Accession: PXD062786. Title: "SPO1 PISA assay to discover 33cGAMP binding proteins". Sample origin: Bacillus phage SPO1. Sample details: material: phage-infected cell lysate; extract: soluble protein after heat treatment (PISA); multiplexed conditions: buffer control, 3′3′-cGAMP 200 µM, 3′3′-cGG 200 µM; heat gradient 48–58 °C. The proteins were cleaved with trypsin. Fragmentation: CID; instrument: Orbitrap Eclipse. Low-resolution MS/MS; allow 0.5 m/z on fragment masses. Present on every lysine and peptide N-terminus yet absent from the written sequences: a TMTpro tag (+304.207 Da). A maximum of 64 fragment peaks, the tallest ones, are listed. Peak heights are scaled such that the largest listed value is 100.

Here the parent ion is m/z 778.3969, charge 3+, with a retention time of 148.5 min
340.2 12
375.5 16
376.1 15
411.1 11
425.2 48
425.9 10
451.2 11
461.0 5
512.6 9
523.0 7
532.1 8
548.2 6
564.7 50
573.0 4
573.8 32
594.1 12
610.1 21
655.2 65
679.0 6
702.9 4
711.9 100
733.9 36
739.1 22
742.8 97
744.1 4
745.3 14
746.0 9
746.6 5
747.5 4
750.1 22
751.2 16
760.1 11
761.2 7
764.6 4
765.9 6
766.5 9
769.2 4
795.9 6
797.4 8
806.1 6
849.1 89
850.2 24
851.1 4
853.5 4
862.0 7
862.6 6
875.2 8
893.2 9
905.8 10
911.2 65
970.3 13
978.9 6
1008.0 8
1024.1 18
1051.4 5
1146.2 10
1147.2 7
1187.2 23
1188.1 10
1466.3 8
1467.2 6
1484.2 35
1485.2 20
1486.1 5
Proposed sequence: NIM[Oxidation]AVPTVYLN[Deamidated]GESFGSGR
Certainty: 95%
Elemental formula: C96[13C]7H162N24[15N]2O33S
Calculated monoisotopic mass: 2332.1694 Da
Intensity explained: 67%
Precursor neutral mass: 2332.169 Da
Residues the ladder does not order: N1-I2, P6-V8, G18-R19
Labelled peaks: b3++ 340.2, y4 376.1, b5++ 425.2, y10++ 512.6, y5 523.0, b2 532.1, b8++ 573.8, y11++ 594.1, y6 610.1, b9++ 655.2, b3 679.0, b10-H2O++ 702.9, b10++ 711.9, y7 739.1, y14++ 742.8, b4 750.1, b11++ 769.2, b5 849.1, b5 isotope 850.2, b13++ 862.6, y9-H2O or y17-NH3++ 893.2, b14++ 905.8, y9 911.2, b15-H2O++ 970.3, b16++ 1008.0, y10 1024.1, b17++ 1051.4, y11 1187.2, y11 isotope 1188.1